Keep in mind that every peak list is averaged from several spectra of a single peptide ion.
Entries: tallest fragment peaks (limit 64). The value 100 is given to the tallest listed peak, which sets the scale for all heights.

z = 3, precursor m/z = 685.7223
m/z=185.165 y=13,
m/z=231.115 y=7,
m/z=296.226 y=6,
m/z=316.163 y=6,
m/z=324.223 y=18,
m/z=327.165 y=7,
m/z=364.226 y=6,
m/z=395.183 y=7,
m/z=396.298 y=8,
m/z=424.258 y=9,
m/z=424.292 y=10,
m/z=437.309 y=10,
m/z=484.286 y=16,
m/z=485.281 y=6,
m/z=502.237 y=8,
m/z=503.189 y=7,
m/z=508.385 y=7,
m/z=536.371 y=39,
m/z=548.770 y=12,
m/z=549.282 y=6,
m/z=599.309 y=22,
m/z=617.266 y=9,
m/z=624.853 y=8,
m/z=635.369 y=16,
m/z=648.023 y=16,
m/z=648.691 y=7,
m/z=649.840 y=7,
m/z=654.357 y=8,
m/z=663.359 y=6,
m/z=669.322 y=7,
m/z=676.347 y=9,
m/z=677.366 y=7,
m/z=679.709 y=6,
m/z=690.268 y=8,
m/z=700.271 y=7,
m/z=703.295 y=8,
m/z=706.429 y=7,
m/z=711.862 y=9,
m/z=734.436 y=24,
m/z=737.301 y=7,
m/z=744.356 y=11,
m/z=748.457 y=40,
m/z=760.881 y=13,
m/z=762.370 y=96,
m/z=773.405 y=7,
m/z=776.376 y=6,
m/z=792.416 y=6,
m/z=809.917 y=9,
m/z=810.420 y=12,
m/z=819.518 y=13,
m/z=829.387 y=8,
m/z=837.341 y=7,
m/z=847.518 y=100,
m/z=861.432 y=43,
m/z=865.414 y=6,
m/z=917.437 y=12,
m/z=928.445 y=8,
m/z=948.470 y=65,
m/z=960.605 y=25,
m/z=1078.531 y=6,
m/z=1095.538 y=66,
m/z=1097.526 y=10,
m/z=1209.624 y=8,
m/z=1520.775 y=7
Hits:
#1 LPLIVPDVIFSVYDSHIK, probability 0.98
Modifications: none
Elemental formula: C99H155N21O26
Matched intensity: 68%
Stretches of unproven order: P2-L3, S15-K18
Marked peaks:
ion	m/z
b8	847.518
y6	762.370
y9	1095.538
y8	948.470
y7	861.432
b7	748.457
b5	536.371
b9	960.605
y5	599.309
b3	324.223
internal-PLIVPD	635.369
y17 3+	648.023
y4	484.286
a8	819.518
y14 2+ isotope	810.420
y6-H2O	744.356
b4	437.309
y12 2+	711.862
y14 2+	809.917
y11 2+	654.357
internal-YDSH	503.189
a5	508.385
y9-NH3	1078.531
y4 isotope	485.281
a3	296.226
parent-H2O 3+	679.709

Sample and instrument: The analysed material came from Zea mays. Fragmentation mode: CID.